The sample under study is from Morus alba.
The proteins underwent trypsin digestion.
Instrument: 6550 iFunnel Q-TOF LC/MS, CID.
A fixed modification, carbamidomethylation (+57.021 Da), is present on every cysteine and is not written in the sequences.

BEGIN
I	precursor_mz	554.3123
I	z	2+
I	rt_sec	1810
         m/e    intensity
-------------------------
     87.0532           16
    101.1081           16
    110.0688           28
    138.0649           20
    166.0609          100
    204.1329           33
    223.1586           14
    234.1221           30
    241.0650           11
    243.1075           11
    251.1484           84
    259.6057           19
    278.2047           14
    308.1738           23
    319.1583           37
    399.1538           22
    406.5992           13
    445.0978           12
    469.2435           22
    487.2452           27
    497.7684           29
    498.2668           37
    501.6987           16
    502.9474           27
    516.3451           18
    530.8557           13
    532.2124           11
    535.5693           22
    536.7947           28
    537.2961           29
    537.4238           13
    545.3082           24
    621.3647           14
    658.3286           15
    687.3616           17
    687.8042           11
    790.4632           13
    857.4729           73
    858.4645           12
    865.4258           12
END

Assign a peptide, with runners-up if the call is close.
1) IHGLTVPADGK - secure

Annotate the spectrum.
m/z 101.1081: immonium K
m/z 110.0688: immonium H
m/z 204.1329: y2
m/z 223.1586: a2
m/z 251.1484: b2
m/z 308.1738: b3
m/z 319.1583: y3
m/z 469.2435: y5-H2O
m/z 487.2452: y5
m/z 497.7684: y10²⁺
m/z 545.3082: prec-H2O²⁺
m/z 621.3647: b6
m/z 687.3616: y7
m/z 857.4729: y9

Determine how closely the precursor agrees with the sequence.
The mass error is +1.5 ppm, as the calculated m/z is 554.3115.

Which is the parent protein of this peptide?
aldehyde dehydrogenase (NAD(+)) (L484_014994, W9RMT5, Morus notabilis), residues 184 to 194.

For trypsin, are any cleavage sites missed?
No, none.

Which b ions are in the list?
b2, b3 and b6.